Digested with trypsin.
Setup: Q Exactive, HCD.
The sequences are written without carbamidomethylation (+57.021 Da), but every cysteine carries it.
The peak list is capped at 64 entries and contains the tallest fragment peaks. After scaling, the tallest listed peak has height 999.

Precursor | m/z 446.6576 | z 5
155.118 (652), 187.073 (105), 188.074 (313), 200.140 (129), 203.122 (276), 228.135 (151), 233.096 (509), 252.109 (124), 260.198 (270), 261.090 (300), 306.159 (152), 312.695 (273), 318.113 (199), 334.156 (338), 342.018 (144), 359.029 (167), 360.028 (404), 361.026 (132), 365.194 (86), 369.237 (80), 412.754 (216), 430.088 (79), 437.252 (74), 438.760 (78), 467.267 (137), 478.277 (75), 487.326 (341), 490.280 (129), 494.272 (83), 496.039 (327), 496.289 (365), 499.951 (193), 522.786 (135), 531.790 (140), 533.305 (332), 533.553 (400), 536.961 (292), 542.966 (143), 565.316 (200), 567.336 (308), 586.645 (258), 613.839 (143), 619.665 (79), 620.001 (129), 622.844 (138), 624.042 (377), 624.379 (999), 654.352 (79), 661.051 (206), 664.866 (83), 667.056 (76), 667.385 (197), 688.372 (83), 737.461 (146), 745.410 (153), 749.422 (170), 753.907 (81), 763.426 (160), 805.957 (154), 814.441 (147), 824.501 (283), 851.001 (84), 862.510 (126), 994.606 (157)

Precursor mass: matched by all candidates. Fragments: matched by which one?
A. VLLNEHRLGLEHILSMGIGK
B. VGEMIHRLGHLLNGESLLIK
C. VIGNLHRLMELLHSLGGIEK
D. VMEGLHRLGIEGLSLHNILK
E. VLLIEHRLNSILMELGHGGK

Selected: D, VMEGLHRLGIEGLSLHNILK. The number of matched b and y ions is 1 for A, 4 for B, 0 for C, 13 for D and 0 for E.

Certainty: very strong, 99%
Peak assignments: a2 203.122, y2 260.198, y5^2+ 312.695, internal-MEG 318.113, internal-LHN 365.194, y6^2+ 369.237, y7^2+ 412.754, internal-LHNI 478.277, y4 487.326, y15^3+ 567.336, b17^3+ 619.665, b17^3+ iso1 620.001, y17^3+ 624.042, y5 624.379, y18^3+ 667.056, y6 737.461, y7 824.501, y9 994.606